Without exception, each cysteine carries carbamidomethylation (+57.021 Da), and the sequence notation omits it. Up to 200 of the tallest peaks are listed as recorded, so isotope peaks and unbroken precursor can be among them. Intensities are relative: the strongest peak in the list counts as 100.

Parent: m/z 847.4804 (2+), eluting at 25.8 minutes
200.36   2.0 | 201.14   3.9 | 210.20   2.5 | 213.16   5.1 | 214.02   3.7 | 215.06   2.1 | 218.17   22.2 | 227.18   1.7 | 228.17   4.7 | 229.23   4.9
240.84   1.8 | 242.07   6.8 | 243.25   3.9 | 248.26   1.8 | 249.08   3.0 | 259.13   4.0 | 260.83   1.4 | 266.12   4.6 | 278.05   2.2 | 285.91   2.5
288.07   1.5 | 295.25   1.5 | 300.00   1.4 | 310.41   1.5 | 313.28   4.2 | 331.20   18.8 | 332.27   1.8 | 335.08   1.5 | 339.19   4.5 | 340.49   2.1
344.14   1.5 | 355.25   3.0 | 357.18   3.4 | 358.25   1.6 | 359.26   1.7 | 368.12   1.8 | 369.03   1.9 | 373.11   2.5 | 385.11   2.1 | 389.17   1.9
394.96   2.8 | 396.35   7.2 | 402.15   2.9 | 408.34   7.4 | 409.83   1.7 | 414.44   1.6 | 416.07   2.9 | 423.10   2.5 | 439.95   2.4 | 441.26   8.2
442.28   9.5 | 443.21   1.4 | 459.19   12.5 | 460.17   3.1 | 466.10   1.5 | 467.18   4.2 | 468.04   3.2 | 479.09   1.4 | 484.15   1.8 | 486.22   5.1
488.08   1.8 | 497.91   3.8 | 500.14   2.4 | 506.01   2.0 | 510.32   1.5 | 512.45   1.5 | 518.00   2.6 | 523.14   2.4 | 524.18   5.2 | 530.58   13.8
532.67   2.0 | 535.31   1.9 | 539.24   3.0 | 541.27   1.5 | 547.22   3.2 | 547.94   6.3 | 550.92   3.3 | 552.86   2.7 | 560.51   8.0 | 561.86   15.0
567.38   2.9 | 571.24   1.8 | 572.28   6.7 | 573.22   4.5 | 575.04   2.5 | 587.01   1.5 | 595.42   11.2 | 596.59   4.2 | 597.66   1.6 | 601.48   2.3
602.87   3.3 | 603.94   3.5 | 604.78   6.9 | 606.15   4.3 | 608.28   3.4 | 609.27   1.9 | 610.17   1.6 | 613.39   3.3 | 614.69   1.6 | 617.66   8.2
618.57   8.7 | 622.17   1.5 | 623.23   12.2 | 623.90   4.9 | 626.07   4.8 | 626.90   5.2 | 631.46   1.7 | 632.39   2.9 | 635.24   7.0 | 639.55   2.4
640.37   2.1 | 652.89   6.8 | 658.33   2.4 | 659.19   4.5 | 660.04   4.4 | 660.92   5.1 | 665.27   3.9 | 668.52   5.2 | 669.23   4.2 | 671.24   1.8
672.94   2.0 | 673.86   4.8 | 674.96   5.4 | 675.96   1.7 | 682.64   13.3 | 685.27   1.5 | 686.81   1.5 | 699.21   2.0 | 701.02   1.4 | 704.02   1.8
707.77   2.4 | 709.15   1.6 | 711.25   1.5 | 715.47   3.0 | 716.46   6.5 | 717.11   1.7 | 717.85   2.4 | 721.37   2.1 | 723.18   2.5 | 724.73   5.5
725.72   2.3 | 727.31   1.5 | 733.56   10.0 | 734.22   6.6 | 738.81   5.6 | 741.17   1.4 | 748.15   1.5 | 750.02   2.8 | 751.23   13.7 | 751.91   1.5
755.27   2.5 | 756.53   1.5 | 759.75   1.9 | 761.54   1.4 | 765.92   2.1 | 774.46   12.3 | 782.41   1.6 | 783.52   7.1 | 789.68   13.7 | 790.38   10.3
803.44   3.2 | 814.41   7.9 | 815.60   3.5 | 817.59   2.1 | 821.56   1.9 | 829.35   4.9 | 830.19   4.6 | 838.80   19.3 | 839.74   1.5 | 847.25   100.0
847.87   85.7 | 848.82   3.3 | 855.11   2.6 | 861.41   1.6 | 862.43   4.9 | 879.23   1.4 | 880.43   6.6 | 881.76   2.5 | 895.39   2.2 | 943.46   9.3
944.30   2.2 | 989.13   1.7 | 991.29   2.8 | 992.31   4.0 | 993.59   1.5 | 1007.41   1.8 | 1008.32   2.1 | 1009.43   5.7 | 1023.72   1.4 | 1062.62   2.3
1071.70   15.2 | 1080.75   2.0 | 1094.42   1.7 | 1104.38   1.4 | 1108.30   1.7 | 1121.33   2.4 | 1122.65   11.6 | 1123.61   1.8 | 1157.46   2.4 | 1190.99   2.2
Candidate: KVEEHKEELIQLAK
Confidence in the match: high, 99%
Modifications: none
Chemical formula: C75H128N20O24
Theoretical neutral mass: 1692.9410 Da
Precursor mass error: +3.1 ppm
Bond coverage: 12 of 13
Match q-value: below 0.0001
Taxon: Bacillus subtilis
Precursor neutral mass: 1692.946 Da
Stretches of unproven order: A13-K14
Identified fragments:
| m/z | ion |
|---|---|
| 218.17 | y2 |
| 331.20 | y3 |
| 1071.70 | y9 |
| 561.86 | b9^2+ |
| 751.23 | b6 |
| 459.19 | y4 |
| 774.46 | b13^2+ or y13-18^2+ |
| 623.23 | b5 |
| 1122.65 | b9 |
| 943.46 | y8 |
| 441.26 | y4-18 |
| 814.41 | y7 |
| 783.52 | y13^2+ |
| 604.78 | y10^2+ |
| 572.28 | y5 |
| 880.43 | b7 |
| 1009.43 | b8 |
| 486.22 | b4 |
| 228.17 | b2 |
| 339.19 | b3-18 |
| 606.15 | b5-17 |
| 815.60 | y7 isotope |
| 357.18 | b3 |
| 460.17 | y4 isotope |
| 944.30 | y8 isotope |
| 1123.61 | b9 isotope |
| 685.27 | y6 |

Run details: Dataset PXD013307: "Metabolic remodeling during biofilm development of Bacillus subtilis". Species sampled: Bacillus subtilis subsp. subtilis NCIB 3610 = ATCC 6051 = DSM 10. Sample conditions: strain: NCIB 3610; material: pellicle biofilm cells; time: 32 h. Proteolytic enzyme: trypsin. Ion dissociation was performed by HCD. The fragment scans are low resolution (about ±0.5 m/z).